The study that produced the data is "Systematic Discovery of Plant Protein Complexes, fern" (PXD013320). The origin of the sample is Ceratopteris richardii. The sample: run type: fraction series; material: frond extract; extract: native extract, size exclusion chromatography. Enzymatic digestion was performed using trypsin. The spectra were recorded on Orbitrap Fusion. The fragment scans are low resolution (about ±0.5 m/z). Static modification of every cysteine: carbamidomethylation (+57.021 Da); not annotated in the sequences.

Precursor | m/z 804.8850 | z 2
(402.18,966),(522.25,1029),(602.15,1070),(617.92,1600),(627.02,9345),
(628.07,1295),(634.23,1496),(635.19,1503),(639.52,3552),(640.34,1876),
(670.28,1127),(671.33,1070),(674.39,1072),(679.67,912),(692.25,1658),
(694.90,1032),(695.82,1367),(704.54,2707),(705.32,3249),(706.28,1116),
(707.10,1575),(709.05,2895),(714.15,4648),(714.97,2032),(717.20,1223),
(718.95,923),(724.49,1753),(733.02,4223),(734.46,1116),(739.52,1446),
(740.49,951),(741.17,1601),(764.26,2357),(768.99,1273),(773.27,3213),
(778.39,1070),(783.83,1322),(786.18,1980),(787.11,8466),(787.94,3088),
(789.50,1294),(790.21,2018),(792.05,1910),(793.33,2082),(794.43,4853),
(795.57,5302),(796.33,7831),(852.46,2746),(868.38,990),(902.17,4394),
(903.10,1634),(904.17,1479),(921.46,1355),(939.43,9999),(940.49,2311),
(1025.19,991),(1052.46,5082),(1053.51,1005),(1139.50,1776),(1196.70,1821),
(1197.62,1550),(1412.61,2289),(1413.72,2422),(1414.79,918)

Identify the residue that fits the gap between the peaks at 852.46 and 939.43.
Taking the difference yields 86.97, in agreement with serine (S), residue mass 87.03.

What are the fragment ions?
- y8, 939.43
- p-18^2, 796.33
- y9, 1052.46
- y14^2, 733.02
- y6, 705.32
- y7, 852.46
- y13^2, 704.54
- y8 isotope, 940.49
- y11, 1196.70
- y10, 1139.50
- y11 isotope, 1197.62
- y8-18, 921.46
- b8, 670.28
- y6 isotope, 706.28
- y9 isotope, 1053.51
- y3, 402.18

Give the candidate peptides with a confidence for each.
#1 SGGPNGSISFSSELNR (99%)

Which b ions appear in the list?
b8.

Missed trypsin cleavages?
There are none.